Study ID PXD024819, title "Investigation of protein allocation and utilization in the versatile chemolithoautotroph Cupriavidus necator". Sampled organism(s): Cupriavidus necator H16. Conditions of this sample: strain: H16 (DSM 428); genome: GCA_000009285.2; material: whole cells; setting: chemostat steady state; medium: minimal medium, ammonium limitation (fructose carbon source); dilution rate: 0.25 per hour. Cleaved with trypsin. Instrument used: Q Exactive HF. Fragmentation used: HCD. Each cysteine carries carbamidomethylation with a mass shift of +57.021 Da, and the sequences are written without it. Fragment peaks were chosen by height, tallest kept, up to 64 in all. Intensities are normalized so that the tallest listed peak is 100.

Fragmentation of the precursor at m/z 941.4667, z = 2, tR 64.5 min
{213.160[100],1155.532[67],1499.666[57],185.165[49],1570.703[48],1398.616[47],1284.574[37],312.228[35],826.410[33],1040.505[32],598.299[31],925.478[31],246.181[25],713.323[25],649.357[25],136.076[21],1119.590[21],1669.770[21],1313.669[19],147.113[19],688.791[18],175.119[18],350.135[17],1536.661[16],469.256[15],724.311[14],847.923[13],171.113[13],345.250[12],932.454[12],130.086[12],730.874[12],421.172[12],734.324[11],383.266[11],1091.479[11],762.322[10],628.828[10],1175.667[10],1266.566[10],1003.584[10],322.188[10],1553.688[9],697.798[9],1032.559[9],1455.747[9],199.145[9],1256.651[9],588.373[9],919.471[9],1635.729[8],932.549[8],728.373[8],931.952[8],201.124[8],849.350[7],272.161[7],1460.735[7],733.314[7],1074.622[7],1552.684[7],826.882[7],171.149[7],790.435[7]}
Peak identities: [(175.119, "y1+"), (322.188, "y2+"), (469.256, "y3+"), (598.299, "y4+"), (713.323, "y5+"), (826.410, "y6+"), (925.478, "y7+"), (1040.505, "y8+"), (1155.532, "y9+"), (1284.574, "y10+"), (1398.616, "y11+"), (1499.666, "y12+"), (1570.703, "y13+"), (1669.770, "y14+"), (213.160, "b2+"), (312.228, "b3+"), (383.266, "b4+"), (1266.566, "y10-H2O+"), (1552.684, "y13-H2O+"), (1553.688, "y13-NH3+"), (826.882, "y14-NH3++"), (185.165, "a2+"), (932.454, "precursor-H2O++"), (171.113, "int VA"), (171.149, "int VV-CO"), (199.145, "int VV"), (272.161, "int VAT")]
Leading candidate: LVVATNEN(+0.98)DVLDEFFR [0.99]
Mods: deamidation on N8 | Theoretical neutral mass: 1880.9156 Da | Precursor mass error: +1.7 ppm | Share of listed intensity explained: 62% | Cleavages seen: 14 of 15 | Neutral mass: 1880.919 Da | Residues whose order the peaks leave open: L1-V2